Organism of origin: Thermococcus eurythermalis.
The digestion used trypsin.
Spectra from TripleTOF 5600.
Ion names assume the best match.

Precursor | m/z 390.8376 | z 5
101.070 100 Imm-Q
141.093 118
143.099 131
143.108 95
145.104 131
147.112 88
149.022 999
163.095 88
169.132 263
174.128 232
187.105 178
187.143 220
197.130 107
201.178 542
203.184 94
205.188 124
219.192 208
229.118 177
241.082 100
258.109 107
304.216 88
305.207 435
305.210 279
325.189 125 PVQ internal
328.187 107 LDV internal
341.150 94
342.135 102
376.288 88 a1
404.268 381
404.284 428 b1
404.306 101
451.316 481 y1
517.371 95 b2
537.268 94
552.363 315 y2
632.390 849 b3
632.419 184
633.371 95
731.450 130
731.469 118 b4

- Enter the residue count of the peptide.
  12 residues in total.

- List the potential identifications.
  [iTRAQ8plex]-VLDVPVQETITK[iTRAQ8plex], probability 99%

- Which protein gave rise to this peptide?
  Prokaryotic stomatin (TEU_10960, A0A097QWE9), residues 67 to 78.

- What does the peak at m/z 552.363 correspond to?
  The peak at m/z 552.363 is y2: the last 2 residues (TK), charge 1+.

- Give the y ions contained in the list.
  y1 and y2.